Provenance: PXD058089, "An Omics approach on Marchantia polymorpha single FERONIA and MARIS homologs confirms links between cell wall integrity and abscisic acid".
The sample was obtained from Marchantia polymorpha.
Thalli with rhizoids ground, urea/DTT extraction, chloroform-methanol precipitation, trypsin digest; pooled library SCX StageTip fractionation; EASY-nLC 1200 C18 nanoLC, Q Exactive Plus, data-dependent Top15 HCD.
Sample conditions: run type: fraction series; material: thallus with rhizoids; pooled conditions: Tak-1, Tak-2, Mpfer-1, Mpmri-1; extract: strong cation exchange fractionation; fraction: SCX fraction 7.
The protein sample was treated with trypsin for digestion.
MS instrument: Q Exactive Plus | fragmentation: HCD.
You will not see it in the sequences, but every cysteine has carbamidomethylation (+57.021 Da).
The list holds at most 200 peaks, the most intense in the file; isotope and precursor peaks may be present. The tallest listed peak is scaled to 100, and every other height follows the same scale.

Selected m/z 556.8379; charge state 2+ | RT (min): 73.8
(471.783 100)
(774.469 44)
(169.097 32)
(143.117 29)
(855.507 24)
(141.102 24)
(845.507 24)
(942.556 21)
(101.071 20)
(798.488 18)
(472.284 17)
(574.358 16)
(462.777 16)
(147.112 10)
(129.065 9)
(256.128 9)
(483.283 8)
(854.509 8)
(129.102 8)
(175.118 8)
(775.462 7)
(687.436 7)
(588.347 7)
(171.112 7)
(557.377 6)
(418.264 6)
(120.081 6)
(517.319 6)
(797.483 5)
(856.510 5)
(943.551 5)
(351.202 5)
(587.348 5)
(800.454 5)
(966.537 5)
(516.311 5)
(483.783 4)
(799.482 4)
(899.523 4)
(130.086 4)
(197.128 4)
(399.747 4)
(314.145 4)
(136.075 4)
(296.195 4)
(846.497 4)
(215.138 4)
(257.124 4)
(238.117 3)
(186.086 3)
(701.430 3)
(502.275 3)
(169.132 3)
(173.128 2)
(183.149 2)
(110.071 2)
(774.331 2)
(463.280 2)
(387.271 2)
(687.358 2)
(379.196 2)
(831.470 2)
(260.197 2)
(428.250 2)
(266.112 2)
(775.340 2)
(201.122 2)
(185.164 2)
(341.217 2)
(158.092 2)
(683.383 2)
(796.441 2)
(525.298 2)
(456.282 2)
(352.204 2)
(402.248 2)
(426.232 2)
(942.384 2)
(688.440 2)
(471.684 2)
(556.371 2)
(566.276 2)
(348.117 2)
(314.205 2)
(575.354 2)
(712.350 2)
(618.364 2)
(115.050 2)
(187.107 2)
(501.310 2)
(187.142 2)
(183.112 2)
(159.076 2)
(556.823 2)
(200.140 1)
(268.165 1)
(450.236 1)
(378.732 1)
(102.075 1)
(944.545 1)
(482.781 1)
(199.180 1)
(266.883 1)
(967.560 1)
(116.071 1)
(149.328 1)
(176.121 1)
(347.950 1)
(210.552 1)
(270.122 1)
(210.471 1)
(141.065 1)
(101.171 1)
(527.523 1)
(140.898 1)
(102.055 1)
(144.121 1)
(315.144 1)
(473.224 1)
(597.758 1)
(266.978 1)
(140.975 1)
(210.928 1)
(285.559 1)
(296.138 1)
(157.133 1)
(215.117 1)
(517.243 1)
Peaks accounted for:
mz,ion
129.102,y1-H2O
130.086,y1-NH3
141.065,internal-AS-H2O
141.102,internal-PA-CO
143.117,a2
144.121,a2 iso1
147.112,y1
159.076,internal-AS
169.097,internal-PA
171.112,b2
173.128,internal-SL-CO
183.112,internal-SL-H2O
187.107,internal-VS
201.122,internal-SL
238.117,internal-PAS-H2O
256.128,internal-PAS
260.197,y2
268.165,b3
314.205,y3-NH3
378.732,y8-H2O^2+
418.264,y4
426.232,b5
462.777,y10-H2O^2+
463.280,y10-H2O^2+ iso1
471.783,y10^2+
472.284,y10^2+ iso1
525.298,internal-PASLGV
574.358,y6
687.436,y7
688.440,y7 iso1
774.469,y8
845.507,y9
942.556,y10
943.551,y10 iso1
ID: GIPASLGVSALK, probability 99%
Monoisotopic mass: 1111.6601 Da
Bond coverage: 8 of 11
Species: Marchantia polymorpha
Likely interfering peptide: GAQGPLAELVR (2+, m/z 555.82): b2 129.065, y1 175.118, b3 257.124, b4 314.145, y3 387.271, y4 516.311, y5 587.348, y7 797.483, y8 854.509